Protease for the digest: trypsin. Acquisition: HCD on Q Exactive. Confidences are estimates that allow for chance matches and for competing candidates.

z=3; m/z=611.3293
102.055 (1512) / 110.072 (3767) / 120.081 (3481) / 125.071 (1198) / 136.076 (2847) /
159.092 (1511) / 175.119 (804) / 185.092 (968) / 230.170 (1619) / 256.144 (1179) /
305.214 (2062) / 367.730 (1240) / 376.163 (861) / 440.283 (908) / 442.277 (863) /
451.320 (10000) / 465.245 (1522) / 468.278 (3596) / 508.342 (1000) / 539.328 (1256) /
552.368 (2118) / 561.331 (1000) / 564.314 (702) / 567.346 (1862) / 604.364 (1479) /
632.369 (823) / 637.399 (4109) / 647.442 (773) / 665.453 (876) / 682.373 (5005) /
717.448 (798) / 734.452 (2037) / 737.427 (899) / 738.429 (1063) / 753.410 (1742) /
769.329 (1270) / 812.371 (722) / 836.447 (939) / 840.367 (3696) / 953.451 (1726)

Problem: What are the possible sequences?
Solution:
* [TMTpro]-YVDATEDPWK[TMTpro]: 99%

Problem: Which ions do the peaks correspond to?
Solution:
y1 451.320
y2 637.399
y3 734.452
y3²⁺ 367.730
b1 468.278
b2 567.346
b3 682.373
b4 753.410
b5-H2O 836.447
a1 440.283
Imm-E 102.055
Imm-Y 136.076
Imm-W 159.092
tag ion 305.214

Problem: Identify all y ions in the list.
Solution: y1, y2 and y3.

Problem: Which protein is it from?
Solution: S-formylglutathione hydrolase (ESD, P10768), residues 106 to 115.

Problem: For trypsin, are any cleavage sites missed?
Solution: None.